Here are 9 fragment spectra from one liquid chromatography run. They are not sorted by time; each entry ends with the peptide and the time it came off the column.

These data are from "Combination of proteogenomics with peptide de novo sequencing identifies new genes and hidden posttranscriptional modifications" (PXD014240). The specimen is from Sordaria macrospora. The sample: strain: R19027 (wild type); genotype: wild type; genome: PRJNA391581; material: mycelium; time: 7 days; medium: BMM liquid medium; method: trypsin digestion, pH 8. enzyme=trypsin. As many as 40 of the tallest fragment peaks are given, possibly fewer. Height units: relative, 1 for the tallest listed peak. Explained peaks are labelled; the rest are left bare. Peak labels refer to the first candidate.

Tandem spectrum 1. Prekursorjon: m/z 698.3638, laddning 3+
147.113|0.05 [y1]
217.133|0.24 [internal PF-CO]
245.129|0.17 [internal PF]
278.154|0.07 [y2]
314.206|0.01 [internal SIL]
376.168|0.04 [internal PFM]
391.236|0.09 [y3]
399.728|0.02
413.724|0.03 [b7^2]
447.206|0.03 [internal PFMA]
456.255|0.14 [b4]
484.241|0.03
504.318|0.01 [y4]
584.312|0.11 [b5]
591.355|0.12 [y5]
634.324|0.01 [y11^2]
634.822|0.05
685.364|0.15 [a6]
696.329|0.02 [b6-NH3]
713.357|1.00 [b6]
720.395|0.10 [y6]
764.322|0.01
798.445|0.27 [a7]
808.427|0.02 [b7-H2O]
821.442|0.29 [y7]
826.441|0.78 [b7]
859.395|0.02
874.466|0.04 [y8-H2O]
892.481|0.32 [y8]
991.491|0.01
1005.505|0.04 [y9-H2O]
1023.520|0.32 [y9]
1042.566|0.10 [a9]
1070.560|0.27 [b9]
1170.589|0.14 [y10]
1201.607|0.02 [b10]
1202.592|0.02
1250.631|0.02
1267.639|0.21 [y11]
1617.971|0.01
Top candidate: ARIDQELPFMATESILMK [99%]
Retention time: 80.1 min

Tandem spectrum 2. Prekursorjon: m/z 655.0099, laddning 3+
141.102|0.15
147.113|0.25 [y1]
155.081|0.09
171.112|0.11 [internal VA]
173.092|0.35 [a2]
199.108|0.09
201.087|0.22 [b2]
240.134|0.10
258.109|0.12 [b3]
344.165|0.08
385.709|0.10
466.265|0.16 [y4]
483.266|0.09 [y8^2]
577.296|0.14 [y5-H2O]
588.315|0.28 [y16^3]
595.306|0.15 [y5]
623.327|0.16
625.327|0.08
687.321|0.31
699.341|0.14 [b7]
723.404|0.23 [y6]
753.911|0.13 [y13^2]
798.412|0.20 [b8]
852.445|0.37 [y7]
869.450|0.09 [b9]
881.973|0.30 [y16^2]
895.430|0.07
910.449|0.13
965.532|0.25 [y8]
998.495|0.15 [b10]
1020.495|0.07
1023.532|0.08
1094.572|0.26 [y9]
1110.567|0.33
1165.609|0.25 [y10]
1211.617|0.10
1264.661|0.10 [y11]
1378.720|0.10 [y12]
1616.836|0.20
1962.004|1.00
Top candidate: AEGAQKNVAELEKEYGVK [99%]
Retention time: 32.5 min

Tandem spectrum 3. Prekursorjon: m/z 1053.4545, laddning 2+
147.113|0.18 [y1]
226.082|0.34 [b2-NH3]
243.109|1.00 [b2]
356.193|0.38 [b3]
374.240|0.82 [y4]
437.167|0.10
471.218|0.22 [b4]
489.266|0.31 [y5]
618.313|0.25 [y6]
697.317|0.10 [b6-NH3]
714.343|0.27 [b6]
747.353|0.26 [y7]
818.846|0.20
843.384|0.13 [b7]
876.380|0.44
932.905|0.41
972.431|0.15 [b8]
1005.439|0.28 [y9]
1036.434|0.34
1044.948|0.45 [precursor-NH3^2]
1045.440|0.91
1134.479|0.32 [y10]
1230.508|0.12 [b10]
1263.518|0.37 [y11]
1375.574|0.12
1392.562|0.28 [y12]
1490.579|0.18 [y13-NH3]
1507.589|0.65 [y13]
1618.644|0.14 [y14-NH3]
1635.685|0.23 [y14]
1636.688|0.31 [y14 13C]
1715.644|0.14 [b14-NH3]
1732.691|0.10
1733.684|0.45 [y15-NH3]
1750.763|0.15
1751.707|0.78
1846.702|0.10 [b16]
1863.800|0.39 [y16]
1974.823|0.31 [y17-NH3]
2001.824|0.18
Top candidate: NQLDKDEEEEEEEDGGIK [99%]
Retention time: 20.4 min

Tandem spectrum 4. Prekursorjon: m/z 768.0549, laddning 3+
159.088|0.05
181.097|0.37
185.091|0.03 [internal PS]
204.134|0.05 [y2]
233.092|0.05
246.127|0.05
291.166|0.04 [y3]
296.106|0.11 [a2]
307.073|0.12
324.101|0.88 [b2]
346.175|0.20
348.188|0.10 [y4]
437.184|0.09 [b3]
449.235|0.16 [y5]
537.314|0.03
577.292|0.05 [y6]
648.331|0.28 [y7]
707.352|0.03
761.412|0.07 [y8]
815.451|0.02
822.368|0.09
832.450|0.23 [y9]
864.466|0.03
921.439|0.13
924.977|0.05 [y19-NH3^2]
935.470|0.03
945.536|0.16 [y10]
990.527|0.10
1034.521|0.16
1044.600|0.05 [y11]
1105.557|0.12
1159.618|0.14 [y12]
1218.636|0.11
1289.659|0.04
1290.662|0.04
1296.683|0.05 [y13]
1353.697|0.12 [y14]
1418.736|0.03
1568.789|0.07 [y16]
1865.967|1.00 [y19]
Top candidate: YC(cam)IPSISQGHDVIAIAQTGSGK [99%]
Retention time: 58.6 min

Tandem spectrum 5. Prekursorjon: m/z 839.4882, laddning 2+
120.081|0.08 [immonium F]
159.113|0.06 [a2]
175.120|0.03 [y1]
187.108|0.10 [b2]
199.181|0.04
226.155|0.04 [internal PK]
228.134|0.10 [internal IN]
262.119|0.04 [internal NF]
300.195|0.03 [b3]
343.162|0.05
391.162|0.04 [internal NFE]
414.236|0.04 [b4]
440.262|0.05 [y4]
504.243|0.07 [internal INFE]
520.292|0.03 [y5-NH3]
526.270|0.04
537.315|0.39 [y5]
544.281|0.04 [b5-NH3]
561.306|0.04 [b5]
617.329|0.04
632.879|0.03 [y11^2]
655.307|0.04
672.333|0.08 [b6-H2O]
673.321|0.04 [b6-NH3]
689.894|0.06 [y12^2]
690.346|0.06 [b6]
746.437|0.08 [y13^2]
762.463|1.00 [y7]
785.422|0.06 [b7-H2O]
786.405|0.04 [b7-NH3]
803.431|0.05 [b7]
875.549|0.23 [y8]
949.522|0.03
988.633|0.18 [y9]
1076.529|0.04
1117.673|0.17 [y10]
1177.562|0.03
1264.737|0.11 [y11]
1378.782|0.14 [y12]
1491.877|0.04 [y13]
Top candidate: SVINFELLPKPPPAR [99%]
Retention time: 64.4 min

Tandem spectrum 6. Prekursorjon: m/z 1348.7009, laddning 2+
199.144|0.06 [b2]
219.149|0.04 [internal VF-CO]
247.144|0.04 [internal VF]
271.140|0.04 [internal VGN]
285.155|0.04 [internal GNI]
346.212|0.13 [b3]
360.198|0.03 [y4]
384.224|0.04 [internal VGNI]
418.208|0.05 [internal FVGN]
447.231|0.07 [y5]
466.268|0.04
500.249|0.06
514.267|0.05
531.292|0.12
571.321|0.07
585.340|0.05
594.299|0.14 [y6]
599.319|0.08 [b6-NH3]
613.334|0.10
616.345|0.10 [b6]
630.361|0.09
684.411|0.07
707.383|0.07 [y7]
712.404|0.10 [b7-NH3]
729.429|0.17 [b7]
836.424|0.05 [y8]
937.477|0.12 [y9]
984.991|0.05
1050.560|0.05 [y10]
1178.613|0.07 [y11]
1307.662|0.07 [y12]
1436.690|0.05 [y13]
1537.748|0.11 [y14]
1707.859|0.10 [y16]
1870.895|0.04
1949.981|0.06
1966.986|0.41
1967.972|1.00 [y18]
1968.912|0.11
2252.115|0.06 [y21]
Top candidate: VVFVGNIPYGLTEEQITEIFSGAGR [99%]
Retention time: 109.1 min

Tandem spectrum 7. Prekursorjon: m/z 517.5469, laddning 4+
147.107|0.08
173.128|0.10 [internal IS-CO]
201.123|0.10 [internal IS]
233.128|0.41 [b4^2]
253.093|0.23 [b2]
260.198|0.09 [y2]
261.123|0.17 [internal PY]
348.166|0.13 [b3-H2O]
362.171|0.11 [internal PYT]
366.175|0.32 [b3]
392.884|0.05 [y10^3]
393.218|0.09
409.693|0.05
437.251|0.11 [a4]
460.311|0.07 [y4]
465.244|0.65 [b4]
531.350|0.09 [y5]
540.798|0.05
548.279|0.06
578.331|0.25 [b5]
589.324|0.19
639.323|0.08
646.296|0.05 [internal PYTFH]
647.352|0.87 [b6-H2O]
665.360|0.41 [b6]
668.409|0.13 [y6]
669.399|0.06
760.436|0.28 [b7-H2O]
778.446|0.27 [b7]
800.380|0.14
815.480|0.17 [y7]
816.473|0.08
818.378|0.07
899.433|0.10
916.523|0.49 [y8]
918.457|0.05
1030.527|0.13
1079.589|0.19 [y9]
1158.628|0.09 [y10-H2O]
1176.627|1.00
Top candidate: HDLVISLIPYTFHATVIK [99%]
Retention time: 77.6 min

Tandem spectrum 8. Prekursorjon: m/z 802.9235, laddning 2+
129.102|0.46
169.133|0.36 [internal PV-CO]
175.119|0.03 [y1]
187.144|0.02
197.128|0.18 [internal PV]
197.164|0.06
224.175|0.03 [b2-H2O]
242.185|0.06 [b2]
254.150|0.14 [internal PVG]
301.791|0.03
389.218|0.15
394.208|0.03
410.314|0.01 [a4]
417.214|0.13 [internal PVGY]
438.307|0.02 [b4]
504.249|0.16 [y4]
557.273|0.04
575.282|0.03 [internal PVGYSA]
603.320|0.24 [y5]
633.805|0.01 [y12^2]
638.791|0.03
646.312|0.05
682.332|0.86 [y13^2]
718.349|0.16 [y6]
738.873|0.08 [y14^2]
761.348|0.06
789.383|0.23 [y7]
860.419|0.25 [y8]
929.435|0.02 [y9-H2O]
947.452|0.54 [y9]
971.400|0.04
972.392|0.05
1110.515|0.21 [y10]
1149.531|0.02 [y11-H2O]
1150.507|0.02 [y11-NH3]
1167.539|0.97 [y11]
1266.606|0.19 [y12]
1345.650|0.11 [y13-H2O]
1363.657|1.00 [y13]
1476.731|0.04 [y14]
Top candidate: KIPVGYSAADVSQNR [99%]
Retention time: 26.6 min

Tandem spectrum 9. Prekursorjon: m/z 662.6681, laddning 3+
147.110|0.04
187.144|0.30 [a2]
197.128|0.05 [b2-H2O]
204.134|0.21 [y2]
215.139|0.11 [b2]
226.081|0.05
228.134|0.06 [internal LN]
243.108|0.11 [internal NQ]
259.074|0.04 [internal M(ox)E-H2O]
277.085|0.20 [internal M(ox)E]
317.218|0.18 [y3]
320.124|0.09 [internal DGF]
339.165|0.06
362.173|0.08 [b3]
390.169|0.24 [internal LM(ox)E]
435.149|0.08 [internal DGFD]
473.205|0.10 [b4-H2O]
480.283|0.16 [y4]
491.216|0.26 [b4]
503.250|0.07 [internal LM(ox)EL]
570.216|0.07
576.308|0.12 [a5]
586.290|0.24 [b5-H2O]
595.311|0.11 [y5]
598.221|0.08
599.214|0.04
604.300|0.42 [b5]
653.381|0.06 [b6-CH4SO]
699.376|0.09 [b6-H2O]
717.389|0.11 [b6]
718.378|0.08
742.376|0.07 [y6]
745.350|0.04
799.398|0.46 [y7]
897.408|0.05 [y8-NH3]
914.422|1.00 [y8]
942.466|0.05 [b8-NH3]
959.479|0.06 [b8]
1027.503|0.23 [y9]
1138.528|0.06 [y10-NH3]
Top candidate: TLM(ox)ELLNQLDGFDYLGK [99%]
Retention time: 100.3 min